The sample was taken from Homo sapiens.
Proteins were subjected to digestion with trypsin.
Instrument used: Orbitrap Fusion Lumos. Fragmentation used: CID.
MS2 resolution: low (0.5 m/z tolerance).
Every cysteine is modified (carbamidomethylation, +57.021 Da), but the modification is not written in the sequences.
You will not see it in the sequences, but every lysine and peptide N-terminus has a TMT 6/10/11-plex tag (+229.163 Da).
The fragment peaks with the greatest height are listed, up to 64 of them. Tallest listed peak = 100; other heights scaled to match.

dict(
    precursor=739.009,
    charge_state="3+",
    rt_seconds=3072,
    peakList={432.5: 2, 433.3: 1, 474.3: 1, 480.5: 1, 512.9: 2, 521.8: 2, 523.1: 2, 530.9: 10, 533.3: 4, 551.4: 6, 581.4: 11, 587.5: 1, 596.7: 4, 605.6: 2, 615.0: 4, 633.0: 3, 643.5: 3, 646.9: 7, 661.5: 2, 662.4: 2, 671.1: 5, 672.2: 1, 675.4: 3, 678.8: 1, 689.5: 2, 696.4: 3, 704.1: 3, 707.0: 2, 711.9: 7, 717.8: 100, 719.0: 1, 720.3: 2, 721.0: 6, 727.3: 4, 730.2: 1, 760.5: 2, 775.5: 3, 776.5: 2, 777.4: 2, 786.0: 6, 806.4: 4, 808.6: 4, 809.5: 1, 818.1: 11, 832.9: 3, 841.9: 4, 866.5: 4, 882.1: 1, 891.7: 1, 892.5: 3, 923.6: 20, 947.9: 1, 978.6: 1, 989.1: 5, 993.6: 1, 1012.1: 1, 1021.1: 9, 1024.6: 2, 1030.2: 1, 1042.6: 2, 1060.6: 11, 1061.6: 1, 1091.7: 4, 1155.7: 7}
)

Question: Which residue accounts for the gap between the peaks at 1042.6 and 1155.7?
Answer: They sit 113.1 apart, and that matches leucine or isoleucine (L/I) (residue mass 113.1).

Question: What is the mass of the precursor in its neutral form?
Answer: Result 2214.005 Da; calc: (m/z − 1.00728) × 3.

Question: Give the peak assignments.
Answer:
mz,ion
581.4,y4
696.4,y5 +D
866.5,y7 +GI
923.6,y8 +G
1060.6,y9 +H
530.9,y9++
832.9,y14++
551.4,b3 +ASY
808.6,b5 +PC
1042.6,b7 +M[Oxidation]S
1155.7,b8 +L
646.9,b9++ +H
675.4,b10++ +G
704.1,b11++ +G
818.1,b13++ +ID
1021.1,b16++ +QYD
1061.6,y9 isotope

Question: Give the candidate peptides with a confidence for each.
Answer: ASYPCM[Oxidation]SLHGGIDQYDR - 0.99

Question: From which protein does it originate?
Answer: Probable ATP-dependent RNA helicase DDX46 (DDX46, Q7L014), residues 642 to 658.

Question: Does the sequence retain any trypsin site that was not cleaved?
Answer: Count: 0.